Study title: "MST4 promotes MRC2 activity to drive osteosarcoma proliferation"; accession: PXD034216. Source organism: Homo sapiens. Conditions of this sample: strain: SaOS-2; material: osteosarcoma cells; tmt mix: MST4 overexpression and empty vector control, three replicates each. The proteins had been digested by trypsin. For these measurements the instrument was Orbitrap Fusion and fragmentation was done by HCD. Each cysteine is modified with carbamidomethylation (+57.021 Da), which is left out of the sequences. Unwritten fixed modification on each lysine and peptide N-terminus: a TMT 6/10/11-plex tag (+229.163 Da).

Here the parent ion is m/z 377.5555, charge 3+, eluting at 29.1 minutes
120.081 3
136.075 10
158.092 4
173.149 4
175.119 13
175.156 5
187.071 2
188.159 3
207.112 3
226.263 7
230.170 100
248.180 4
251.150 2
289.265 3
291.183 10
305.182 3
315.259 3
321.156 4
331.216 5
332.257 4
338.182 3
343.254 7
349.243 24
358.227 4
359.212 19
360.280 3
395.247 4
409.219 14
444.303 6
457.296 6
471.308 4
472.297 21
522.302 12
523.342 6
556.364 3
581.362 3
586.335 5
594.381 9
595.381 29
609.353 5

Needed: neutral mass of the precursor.
It is 1129.645 Da, since (m/z − 1.00728) × 3 gives that value.

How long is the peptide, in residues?
7 residues in total.

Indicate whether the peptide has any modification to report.
No.

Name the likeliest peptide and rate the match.
ELHIAYR (very strong, 99%)

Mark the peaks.
230.170 [tag ion] | 472.297 [b2] | 359.212 [b1] | 409.219 [y3] | 175.119 [y1] | 522.302 [y4] | 136.075 [imm. Y] | 444.303 [a2] | 609.353 [b3] | 331.216 [a1] | 158.092 [y1-NH3] | 321.156 [y2-NH3] | 338.182 [y2] | 305.182 [b3++] | 581.362 [a3]

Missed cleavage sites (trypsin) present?
Zero missed sites.

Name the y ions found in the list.
y1, y2, y3 and y4.

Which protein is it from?
OTU domain-containing protein 3 (OTUD3, Q5T2D3), residues 172 to 178.

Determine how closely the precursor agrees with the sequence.
With a calculated m/z of 377.5555, the error comes to 0.0 ppm.